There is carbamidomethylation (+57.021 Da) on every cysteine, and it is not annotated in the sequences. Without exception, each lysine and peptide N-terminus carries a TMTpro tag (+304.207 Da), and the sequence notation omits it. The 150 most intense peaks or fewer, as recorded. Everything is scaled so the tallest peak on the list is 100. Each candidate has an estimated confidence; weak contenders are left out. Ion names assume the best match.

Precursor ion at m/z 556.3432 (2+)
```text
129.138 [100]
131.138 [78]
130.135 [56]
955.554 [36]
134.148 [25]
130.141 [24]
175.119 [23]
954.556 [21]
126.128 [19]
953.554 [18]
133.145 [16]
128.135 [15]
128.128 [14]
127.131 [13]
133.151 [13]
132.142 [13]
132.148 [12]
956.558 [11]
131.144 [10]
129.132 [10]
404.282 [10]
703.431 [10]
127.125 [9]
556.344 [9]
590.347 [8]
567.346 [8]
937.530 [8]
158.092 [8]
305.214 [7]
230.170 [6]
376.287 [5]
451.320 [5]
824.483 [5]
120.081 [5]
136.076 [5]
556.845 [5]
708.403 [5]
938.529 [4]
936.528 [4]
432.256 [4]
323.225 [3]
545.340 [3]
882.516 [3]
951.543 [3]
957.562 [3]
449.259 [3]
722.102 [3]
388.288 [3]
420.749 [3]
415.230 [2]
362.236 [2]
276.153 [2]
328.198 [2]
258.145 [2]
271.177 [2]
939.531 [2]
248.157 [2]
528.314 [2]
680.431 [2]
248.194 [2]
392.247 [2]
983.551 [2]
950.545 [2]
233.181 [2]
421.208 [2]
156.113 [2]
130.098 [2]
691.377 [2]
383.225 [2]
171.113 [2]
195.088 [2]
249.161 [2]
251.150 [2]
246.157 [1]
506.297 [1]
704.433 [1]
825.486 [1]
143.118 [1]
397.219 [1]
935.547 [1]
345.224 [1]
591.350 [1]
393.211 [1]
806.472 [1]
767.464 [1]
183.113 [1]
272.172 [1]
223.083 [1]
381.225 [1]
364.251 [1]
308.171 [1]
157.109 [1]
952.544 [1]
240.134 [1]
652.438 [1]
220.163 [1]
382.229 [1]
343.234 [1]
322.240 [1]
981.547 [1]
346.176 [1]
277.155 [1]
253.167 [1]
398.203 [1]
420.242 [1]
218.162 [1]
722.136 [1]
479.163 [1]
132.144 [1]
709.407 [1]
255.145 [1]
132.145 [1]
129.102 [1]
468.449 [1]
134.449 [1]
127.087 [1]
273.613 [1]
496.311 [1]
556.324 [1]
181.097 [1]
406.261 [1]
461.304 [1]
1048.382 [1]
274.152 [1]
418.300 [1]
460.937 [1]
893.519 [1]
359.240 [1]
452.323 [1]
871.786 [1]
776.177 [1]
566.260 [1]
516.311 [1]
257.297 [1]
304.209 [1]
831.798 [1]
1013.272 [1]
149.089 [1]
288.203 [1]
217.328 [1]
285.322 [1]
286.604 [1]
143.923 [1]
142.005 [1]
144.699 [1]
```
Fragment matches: tag reporter = 126.128; tag reporter = 127.125; tag reporter = 127.131; tag reporter = 128.128; tag reporter = 128.135; tag reporter = 129.132; tag reporter = 129.138; tag reporter = 130.135; tag reporter = 130.141; tag reporter = 131.138; tag reporter = 131.144; tag reporter = 132.142; tag reporter = 132.144; tag reporter = 132.145; tag reporter = 132.148; tag reporter = 133.145; tag reporter = 133.151; tag reporter = 134.148; Imm-Y = 136.076; y1-H2O = 157.109; y1-NH3 = 158.092; y1 = 175.119; internal-LSG-H2O = 240.134; internal-LSG = 258.145; y2-NH3 = 271.177; y2 = 288.203; whole tag = 305.214; y3-NH3 = 328.198; y3 = 345.224; a1 = 376.287; b1 = 404.282; y4-NH3 = 415.230; internal-YLSG = 421.208; y4 = 432.256; y5-NH3 = 528.314; y5 = 545.340; p²⁺ = 556.344; p²⁺ 13C = 556.845; b2 = 567.346; a3 = 652.438; b3 = 680.431; y6-NH3 = 691.377; y6 = 708.403; y6 13C = 709.407; b4 = 767.464; b5-H2O = 806.472; b5 = 824.483; b5 13C = 825.486
Peptide call: VYLSGLR
ID confidence: near certain
Mods: only the fixed ones; Calculated mass: 1110.6722 Da; Mass error: -0.3 ppm; Intensity explained: 69%; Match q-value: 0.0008

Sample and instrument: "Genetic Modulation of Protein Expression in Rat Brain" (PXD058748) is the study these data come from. Derived from Rattus norvegicus. Recorded for this sample: material: whole brain. Cleavage enzyme: trypsin. Spectra were acquired by HCD fragmentation; the instrument was Orbitrap Fusion.